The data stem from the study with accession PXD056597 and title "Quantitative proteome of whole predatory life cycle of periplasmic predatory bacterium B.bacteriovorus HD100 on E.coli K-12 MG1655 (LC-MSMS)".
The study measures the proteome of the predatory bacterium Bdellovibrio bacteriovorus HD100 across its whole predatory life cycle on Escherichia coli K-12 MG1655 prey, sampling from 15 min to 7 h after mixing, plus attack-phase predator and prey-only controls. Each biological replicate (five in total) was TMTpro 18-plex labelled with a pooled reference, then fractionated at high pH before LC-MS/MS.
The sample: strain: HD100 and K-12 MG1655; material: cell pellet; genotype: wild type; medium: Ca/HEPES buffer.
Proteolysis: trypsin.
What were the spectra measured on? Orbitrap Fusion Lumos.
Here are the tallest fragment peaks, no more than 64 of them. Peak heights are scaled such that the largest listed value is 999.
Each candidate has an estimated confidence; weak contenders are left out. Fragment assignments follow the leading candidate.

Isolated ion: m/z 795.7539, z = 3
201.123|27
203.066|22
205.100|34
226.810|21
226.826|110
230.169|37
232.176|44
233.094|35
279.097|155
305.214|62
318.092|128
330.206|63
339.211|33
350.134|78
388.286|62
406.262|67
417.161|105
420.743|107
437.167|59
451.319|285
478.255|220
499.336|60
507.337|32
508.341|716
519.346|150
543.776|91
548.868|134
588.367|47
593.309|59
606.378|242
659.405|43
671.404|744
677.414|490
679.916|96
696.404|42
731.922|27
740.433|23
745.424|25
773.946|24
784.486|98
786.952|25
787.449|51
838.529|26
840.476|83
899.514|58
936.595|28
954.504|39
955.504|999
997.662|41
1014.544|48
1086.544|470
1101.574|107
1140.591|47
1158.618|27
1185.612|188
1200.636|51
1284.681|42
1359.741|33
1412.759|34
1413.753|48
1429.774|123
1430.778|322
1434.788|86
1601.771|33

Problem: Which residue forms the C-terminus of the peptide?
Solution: The residue is lysine (K).

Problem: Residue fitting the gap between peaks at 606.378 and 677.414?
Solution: Measured gap 71.036 versus residue mass 71.037: a match to alanine (A).

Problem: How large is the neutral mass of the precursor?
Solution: 2384.240 Da, where the mass equals 3 times (m/z − 1.00728).

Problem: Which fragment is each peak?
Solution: 201.123: internal-IS; 203.066: internal-SD; 279.097: internal-YD; 305.214: cleaved tag; 318.092: internal-SDD; 350.134: internal-AYD; 406.262: b1; 417.161: internal-VSDD; 437.167: internal-SAYD; 451.319: y1; 508.341: y2; 519.346: b2; 588.367: b3-H2O; 606.378: b3; 659.405: b4-H2O; 671.404: y3; 677.414: b4; 784.486: y4; 840.476: b5; 899.514: y5; 955.504: b6; 1014.544: y6; 1086.544: b7; 1101.574: y7; 1185.612: b8; 1200.636: y8; 1284.681: b9; 1601.771: b12

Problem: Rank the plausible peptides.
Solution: (tmtpro)-TISAYDMVVSDDIYGK(tmtpro) (confidence 99%)

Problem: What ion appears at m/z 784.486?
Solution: m/z 784.486 is y4: the last 4 residues (IYGK), charge 1+.

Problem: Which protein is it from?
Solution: Nicotinate-nucleotide adenylyltransferase (Bd2547, Q6MK64), residues 51 to 66.